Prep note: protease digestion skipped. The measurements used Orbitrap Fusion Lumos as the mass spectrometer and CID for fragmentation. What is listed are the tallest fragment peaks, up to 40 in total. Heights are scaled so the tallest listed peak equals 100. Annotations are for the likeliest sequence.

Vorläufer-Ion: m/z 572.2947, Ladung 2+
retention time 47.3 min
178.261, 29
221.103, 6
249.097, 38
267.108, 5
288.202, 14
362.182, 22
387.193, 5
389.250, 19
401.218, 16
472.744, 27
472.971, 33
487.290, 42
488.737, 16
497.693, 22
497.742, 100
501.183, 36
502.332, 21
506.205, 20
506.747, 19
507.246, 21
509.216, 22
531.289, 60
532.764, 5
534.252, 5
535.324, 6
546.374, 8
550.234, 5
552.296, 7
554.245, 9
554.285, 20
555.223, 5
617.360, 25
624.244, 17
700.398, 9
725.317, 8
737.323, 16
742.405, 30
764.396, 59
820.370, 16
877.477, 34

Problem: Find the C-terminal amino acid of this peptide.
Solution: Leucine or isoleucine [L/I].

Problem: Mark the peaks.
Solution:
288.202: y_2
389.250: y_3
502.332: y_4
617.360: y_5
764.396: y_6
877.477: y_7
267.108: b_2
506.747: b_8^2+
700.398: y_6-64
249.097: b_2-18
362.182: b_3-18
509.216: b_4-18
624.244: b_5-18
737.323: b_6-18
497.742: b_8-18^2+
507.246: b_8^2+ M+1

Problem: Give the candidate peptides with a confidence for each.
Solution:
1. EHIM[Oxidation]DLTRL [confident]